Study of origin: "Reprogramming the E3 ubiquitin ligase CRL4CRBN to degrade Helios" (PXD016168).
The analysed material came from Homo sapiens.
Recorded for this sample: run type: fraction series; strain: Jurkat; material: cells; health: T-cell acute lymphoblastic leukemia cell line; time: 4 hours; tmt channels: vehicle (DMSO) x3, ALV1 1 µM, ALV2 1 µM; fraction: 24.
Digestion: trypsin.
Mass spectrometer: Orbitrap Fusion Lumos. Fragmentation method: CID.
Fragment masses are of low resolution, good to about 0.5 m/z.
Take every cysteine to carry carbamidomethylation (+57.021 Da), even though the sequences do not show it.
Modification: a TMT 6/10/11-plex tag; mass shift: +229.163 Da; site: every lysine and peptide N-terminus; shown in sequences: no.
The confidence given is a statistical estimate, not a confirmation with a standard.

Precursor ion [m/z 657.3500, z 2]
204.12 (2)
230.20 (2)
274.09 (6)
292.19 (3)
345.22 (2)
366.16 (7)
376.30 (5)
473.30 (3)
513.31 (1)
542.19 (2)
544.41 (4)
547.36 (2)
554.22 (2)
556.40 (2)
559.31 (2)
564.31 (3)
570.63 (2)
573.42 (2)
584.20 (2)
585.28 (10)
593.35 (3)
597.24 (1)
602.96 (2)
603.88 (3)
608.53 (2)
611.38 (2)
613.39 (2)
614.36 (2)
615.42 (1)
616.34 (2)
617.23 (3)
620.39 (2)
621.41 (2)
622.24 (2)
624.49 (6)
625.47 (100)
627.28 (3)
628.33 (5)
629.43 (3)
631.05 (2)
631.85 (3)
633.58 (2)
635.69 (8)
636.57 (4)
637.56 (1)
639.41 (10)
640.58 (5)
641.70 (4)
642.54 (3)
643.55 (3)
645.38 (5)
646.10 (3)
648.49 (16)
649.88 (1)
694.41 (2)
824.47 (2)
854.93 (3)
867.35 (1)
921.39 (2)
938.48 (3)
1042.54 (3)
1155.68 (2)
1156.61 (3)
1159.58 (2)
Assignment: DM[Oxidation]QFGNK
P(correct): 90%
Mods: oxidation on M2
Formula: C51[13C]8H94N12[15N]2O17S
Error: +0.3 ppm
Intensity explained: 9%
Cleavages seen: 2 of 6
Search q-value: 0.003
From protein: All trans-polyprenyl-diphosphate synthase PDSS2 (PDSS2, Q86YH6)
Location: 180-186
Species: Homo sapiens
Measured neutral mass: 1312.685 Da
Fragment assignments:
376.30,y(1)
473.30,y(2)-NH3
620.39,b(3)
648.49,precursor-H2O²⁺
938.48,b(6)